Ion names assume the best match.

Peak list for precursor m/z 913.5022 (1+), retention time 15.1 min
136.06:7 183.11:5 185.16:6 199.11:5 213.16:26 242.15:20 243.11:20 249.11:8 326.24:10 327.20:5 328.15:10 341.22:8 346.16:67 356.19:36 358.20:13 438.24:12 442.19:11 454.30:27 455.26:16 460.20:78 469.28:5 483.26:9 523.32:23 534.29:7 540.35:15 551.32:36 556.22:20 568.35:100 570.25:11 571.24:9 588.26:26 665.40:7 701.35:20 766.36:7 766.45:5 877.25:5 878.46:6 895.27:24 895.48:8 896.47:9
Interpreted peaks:
* 249.11 = y2 +TE
* 346.16 = y3 +P
* 460.20 = y4 +N
* 588.26 = y5 +Q
* 701.35 = y6 +I
* 213.16 = b2 +IV
* 326.24 = b3 +I
* 454.30 = b4 +Q
* 568.35 = b5 +N
* 665.40 = b6 +P
* 766.45 = b7 +T
* 328.15 = y3-H2O
* 442.19 = y4-H2O
* 570.25 = y5-H2O
* 571.24 = y5-NH3
* 551.32 = b5-NH3
* 185.16 = a2
* 540.35 = a5
* 895.48 = precursor-H2O
* 896.47 = precursor-NH3
* 199.11 = internal PT
* 242.15 = internal IQ
* 243.11 = internal QN
* 341.22 = internal VIQ
* 356.19 = internal IQN
* 455.26 = internal VIQN
Assignment: IVIQNPTE
Posterior probability: 99%
Other contenders: none found
Modifications: none; Explained intensity: 80%; Bonds covered: 6 of 7; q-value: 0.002; Source protein: Dynein light chain roadblock-type 1 (DYNLRB1, Q9NP97); Taxon: Homo sapiens; Measured neutral mass: 912.495 Da; Order taken from the database: I1-V2

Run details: Taxonomy: Homo sapiens. No enzymatic digestion preceded the measurement of these peptides. Fragmentation used: HCD.